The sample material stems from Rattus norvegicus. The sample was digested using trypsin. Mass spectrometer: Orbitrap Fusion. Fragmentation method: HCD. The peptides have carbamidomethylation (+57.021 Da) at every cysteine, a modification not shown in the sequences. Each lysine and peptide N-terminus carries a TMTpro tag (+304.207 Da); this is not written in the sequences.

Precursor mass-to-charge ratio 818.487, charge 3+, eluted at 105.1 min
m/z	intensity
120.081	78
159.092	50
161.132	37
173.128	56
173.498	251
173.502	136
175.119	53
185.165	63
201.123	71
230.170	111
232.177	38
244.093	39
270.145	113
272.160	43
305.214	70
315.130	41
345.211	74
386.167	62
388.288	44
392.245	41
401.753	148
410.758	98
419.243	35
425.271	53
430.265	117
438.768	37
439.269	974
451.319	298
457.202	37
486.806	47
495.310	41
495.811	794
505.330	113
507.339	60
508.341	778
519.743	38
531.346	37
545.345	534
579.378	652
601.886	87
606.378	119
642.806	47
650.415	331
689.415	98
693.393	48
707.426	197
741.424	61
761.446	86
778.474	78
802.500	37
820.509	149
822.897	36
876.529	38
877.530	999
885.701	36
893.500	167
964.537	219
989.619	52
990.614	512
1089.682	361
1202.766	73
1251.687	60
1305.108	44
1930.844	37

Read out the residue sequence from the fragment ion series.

For the precursor at m/z 818.487 in charge state 3+, the neutral mass is 2452.439 Da.

Take water plus a proton (19.018) as the start and read the y series from the C-terminus:
y1 451.319: +432.301 = K(+304.21)
y2 508.341: +57.022 = G
y3 579.378: +71.037 = A
y4 650.415: +71.037 = A
y5 778.474: +128.059 = Q
y6 893.500: +115.026 = D
y7 964.537: +71.037 = A
y? 1251.687: +287.150 = maybe M + R; order not shown
What remains between the final y ion and the whole peptide (MH+)? 1201.76 = a stretch that the mass alone does not identify

With a proton (1.007) as the starting point, the b ladder from the N-terminus reads:
b1 392.245: +391.238 = S with the terminal +304.21
b2 505.330: +113.085 = L/I
b3 606.378: +101.048 = T
b4 707.426: +101.048 = T
b5 820.509: +113.083 = L/I
b6 877.530: +57.021 = G
b7 990.614: +113.084 = L/I
b8 1089.682: +99.068 = V
b9 1202.766: +113.084 = L/I

Reading, N- to C-terminus: SLTTLGLVL<gap 287.150>ADQAAGK (unresolved stretches are given as masses). I and L are not distinguished.

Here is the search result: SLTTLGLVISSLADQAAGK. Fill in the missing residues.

- SSL: calculated 287.148, observed 287.150
Whole peptide: calculated 2452.440 Da, measured 2452.439.

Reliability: 0.99
Ion assignments: 877.530 b6, 508.341 y2, 579.378 y3, 990.614 b7, 1089.682 b8, 650.415 y4, 451.319 y1, 964.537 y7, 707.426 b4, 893.500 y6, 820.509 b5, 606.378 b3, 505.330 b2, 689.415 b4-H2O, 761.446 y5-NH3, 778.474 y5, 1202.766 b9, 201.123 internal-IS, 305.214 whole tag, 386.167 internal-ADQA, 1251.687 y10, 173.128 internal-IS-CO, 272.160 internal-TLG, 315.130 internal-ADQ, 392.245 b1, 244.093 internal-DQ, 802.500 b5-H2O